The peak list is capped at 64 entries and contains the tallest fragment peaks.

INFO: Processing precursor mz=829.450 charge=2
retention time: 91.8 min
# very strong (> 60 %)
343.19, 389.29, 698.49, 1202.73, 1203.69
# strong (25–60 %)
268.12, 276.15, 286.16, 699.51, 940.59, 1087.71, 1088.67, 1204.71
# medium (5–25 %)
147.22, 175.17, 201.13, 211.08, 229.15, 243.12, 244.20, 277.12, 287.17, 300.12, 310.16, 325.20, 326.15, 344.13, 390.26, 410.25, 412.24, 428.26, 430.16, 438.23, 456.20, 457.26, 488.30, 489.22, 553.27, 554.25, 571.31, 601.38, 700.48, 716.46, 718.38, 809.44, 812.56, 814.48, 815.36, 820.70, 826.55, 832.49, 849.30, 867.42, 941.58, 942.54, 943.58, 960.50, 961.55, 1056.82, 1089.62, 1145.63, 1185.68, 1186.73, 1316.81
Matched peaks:
- 175.17: y1 +R
- 276.15: y2 +T
- 389.29: y3 +I
- 488.30: y4 +V
- 601.38: y5 +L
- 698.49: y6 +P
- 826.55: y7 +Q
- 940.59: y8 +N
- 1087.71: y9 +F
- 1202.73: y10 +D
- 229.15: b2 +[Formyl]-LS
- 286.16: b3 +G
- 343.19: b4 +G
- 456.20: b5 +I
- 571.31: b6 +D
- 718.38: b7 +F
- 832.49: b8 +N
- 960.50: b9 +Q
- 809.44: y7-NH3
- 1185.68: y10-NH3
- 211.08: b2-H2O
- 268.12: b3-H2O
- 325.20: b4-H2O
- 438.23: b5-H2O
- 553.27: b6-H2O
- 814.48: b8-H2O
- 201.13: a2
- 428.26: a5
- 820.70: prec-H2O^2+
- 390.26: y3 M+1
- 554.25: b6-H2O M+1
- 699.51: y6 M+1
- 941.58: y8 M+1
- 961.55: b9 M+1
- 1088.67: y9 M+1
- 1186.73: y10-NH3 M+1
- 1203.69: y10 M+1
Sequence: [Formyl]-LSGGIDFNQPLVITR (prob. 50%); or LS[Formyl]GGIDFNQPLVITR (prob. 30%)
The doubt is over which residue is modified.

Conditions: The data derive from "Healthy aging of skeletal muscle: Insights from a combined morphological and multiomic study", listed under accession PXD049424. Sample species: Homo sapiens. Protease used: trypsin. The fragmentation method was HCD, and the measurements were made on Orbitrap Fusion Lumos. Low-resolution MS/MS; allow 0.5 m/z on fragment masses.